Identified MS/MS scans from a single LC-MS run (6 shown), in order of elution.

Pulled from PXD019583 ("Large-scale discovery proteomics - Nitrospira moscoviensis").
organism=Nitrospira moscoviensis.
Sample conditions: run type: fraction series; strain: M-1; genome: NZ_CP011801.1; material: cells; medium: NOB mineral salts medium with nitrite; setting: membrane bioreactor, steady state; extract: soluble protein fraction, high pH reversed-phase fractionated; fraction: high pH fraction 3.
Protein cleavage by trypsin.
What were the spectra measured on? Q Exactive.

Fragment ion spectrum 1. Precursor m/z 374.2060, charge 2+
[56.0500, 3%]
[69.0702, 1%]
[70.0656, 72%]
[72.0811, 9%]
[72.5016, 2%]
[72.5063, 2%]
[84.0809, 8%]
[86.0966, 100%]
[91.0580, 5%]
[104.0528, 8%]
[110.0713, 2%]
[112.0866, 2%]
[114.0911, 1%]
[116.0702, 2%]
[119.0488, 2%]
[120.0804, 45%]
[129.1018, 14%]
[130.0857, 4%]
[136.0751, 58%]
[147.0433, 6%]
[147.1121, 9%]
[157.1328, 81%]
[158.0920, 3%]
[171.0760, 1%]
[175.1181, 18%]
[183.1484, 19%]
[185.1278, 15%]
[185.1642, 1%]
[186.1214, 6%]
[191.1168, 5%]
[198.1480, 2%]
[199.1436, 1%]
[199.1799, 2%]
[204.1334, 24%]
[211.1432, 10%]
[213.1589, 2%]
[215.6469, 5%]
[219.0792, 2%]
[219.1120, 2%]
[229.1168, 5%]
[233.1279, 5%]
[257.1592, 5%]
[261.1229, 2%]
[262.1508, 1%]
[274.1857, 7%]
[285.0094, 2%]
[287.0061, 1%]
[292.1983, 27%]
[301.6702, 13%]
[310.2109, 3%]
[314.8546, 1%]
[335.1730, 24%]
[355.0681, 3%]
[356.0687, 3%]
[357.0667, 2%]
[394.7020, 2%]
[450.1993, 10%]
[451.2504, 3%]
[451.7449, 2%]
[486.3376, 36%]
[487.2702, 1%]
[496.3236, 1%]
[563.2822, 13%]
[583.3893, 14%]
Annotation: immonium K-NH3 = 84.0809, immonium L/I = 86.0966, immonium M = 104.0528, y1-H2O = 129.1018, y1-NH3 = 130.0857, y1 = 147.1121, a2 = 157.1328, b2 = 185.1278, y2-H2O = 186.1214, y2 = 204.1334, y3 = 335.1730, y4 = 450.1993, y5 = 563.2822
Assignment: AILDMGK, 98%
Matched intensity: 42% | Protein: DNA gyrase subunit B (gyrB, A0A0K2G792) | Observed mass: 746.397 Da

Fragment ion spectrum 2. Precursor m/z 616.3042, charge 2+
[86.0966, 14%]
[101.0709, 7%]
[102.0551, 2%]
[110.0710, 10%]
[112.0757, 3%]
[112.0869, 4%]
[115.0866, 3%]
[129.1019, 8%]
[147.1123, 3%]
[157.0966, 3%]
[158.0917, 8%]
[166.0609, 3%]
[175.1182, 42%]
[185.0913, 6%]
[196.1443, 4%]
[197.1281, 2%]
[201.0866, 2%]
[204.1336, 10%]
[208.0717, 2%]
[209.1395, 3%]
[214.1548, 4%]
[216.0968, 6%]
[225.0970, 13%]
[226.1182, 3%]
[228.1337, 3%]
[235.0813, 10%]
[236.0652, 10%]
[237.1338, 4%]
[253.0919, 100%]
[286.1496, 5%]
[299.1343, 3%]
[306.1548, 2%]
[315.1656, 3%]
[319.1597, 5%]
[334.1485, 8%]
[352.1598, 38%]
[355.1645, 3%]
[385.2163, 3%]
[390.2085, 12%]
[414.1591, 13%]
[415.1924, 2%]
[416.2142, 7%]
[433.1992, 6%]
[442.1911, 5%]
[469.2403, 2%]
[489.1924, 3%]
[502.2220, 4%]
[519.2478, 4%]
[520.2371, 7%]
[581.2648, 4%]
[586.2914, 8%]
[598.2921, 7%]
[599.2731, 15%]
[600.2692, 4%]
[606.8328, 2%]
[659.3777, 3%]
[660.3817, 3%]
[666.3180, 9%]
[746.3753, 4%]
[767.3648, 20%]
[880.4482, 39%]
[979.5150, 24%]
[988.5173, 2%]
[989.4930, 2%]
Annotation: immonium L/I = 86.0966, immonium E = 102.0551, immonium H = 110.0710, immonium R-NH3 = 112.0869, y1-NH3 = 158.0917, y1 = 175.1182, int HV-CO = 209.1395, int GGT = 216.0968, a2 = 225.0970, b2-H2O = 235.0813, int HV = 237.1338, b2 = 253.0919, b3-H2O = 334.1485, b3 = 352.1598, y4 = 390.2085, y5-NH3 = 502.2220, y5 = 519.2478, y6 = 666.3180, y7 = 767.3648, y8 = 880.4482, y9 = 979.5150
Assignment: DHVLTFEGGTR, 99%
Matched intensity: 65% | Protein: OsmC family protein (NITMOv2_0455, A0A0K2G7D7) | Observed mass: 1230.594 Da

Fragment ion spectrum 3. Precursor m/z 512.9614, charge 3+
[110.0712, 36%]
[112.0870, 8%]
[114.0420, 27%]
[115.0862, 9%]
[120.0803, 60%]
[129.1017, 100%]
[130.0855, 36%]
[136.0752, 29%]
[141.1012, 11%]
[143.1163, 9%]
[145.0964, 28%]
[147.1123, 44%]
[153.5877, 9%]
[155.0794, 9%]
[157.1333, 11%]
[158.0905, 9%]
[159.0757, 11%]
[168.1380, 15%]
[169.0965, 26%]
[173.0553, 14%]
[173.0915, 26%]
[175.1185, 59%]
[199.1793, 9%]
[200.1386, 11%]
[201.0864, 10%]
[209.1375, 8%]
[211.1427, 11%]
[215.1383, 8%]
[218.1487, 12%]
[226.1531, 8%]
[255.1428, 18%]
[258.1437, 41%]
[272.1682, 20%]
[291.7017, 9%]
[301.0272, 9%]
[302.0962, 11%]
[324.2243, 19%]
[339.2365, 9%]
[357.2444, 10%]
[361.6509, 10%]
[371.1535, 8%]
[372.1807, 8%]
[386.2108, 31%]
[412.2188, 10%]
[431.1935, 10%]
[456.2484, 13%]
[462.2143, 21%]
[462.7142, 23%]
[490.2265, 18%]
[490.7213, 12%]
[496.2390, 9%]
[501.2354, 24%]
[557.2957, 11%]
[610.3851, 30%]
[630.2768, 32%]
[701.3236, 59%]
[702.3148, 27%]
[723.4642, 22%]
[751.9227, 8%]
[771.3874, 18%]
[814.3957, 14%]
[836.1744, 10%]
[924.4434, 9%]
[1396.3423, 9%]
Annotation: immonium R-NH3 = 112.0870, a2 = 145.0964, b2-H2O = 155.0794, y1-NH3 = 158.0905, b2 = 173.0915, y1 = 175.1185, y2-NH3 = 255.1428, y2 = 272.1682, int PIL = 324.2243, int KPI = 339.2365, y3 = 386.2108, y4 = 501.2354, b6 = 610.3851, y5 = 630.2768, b7 = 723.4642, y7 = 814.3957
Assignment: TAVKPILLAEDNPR, 99%
Matched intensity: 29% | Protein: Signal transduction response regulator, receiver domain (NITMOv2_0154, A0A0K2G6V8) | Observed mass: 1535.862 Da

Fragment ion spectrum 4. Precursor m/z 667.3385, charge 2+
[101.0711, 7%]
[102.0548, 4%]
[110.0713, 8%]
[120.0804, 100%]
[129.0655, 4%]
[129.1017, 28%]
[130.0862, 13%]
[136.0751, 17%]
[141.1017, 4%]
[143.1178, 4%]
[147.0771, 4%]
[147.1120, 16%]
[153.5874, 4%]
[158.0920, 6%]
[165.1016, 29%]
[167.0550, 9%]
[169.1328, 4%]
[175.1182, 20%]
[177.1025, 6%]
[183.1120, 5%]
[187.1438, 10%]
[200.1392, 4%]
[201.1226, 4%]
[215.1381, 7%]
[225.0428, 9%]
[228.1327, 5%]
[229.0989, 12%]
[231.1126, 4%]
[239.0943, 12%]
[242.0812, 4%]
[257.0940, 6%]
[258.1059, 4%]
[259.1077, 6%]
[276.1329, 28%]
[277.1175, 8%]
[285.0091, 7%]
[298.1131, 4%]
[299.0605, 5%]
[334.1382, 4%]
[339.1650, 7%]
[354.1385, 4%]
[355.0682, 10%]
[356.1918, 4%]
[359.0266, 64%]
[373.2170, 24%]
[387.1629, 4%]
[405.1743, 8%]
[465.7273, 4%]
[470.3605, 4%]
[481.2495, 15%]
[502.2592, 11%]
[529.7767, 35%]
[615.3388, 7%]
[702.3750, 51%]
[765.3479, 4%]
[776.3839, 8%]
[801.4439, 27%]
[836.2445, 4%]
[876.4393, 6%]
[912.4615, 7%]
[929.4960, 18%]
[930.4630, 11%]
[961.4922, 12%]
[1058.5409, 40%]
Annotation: a2 = 101.0711, immonium E = 102.0548, immonium F = 120.0804, b2 = 129.0655, y1-NH3 = 158.0920, y1 = 175.1182, int SI-H2O = 183.1120, int QV-CO = 200.1392, int SI = 201.1226, int QV = 228.1327, int EQ = 258.1059, int FE-H2O = 259.1077, b3 = 276.1329, int FE = 277.1175, int GFE = 334.1382, y3-NH3 = 356.1918, y3 = 373.2170, b4-H2O = 387.1629, b4 = 405.1743, y4 = 502.2592, y9++ = 529.7767, y5 = 615.3388, y6 = 702.3750, y7 = 801.4439, y8 = 929.4960, y9 = 1058.5409
Assignment: AGFEQVSIEPTR, 99%
Matched intensity: 53% | Protein: Arsenite methyltransferase (NITMOv2_3847, A0A0K2GH19) | Observed mass: 1332.662 Da

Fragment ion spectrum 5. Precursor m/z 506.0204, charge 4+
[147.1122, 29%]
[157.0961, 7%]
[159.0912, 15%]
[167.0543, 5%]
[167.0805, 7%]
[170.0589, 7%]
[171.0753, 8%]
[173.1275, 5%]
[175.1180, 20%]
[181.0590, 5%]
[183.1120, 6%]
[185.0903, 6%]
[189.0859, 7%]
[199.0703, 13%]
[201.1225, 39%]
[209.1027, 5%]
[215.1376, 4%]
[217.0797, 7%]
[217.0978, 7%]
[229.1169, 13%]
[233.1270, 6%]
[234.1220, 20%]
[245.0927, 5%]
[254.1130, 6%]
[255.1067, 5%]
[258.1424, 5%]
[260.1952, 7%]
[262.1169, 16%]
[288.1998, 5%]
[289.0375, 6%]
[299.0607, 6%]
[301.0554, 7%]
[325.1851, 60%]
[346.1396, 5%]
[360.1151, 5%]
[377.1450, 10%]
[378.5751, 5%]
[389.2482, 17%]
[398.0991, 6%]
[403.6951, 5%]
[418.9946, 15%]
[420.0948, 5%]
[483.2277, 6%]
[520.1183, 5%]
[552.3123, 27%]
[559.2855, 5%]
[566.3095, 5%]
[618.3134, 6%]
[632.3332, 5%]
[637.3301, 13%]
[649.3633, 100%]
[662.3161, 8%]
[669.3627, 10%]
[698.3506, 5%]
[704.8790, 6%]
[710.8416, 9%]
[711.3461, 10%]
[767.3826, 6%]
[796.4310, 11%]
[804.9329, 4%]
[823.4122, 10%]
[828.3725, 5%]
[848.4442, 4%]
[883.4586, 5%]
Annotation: y1 = 147.1122, a2 = 201.1225, b2 = 229.1169, y2 = 260.1952, y12++ = 669.3627, y13++ = 704.8790, b15++ = 767.3826, y15++ = 804.9329, y16++ = 848.4442
Assignment: VEPSSLAHAEGLREGDLIK, 90%
Matched intensity: 17% | Protein: Putative periplasmic serine endoprotease DegP-like (NITMOv2_2058, A0A0K2GC01) | Observed mass: 2020.052 Da
Probably co-isolated: ESFPYTLR/2 at m/z 506.76, with y1 = 175.1180, b2 = 217.0797, y2 = 288.1998, y3 = 389.2482, y4 = 552.3123, y5 = 649.3633, y6 = 796.4310, y7 = 883.4586

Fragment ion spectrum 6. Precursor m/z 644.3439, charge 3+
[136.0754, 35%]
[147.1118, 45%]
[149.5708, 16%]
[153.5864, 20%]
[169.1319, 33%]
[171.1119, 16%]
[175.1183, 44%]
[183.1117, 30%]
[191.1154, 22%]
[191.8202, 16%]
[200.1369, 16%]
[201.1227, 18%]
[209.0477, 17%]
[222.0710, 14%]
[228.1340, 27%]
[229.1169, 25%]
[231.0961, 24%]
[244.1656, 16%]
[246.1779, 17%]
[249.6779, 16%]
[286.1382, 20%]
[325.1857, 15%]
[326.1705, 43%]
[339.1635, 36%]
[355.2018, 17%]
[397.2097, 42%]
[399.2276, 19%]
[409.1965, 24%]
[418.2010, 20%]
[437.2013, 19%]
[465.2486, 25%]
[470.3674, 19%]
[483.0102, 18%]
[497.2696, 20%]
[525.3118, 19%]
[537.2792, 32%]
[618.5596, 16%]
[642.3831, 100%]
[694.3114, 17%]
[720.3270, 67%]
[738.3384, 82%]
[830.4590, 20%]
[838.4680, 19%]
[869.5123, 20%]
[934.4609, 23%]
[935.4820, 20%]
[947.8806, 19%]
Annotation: y1 = 147.1118, a2 = 201.1227, b2 = 229.1169, y2 = 246.1779, int DAV = 286.1382, int PVQ = 325.1857, int PLD = 326.1705, int PLDA = 397.2097, b8-H2O++ = 409.1965, b8++ = 418.2010, b4 = 465.2486, y6 = 642.3831, b7-H2O = 720.3270, b7 = 738.3384, y8 = 869.5123, b9 = 934.4609
Assignment: DLVHDGTPVQVQPLDAVK, 99%
Matched intensity: 47% | Protein: Putative Acriflavine resistance protein acrA (NITMOv2_0595, A0A0K2G7T2) | Observed mass: 1930.010 Da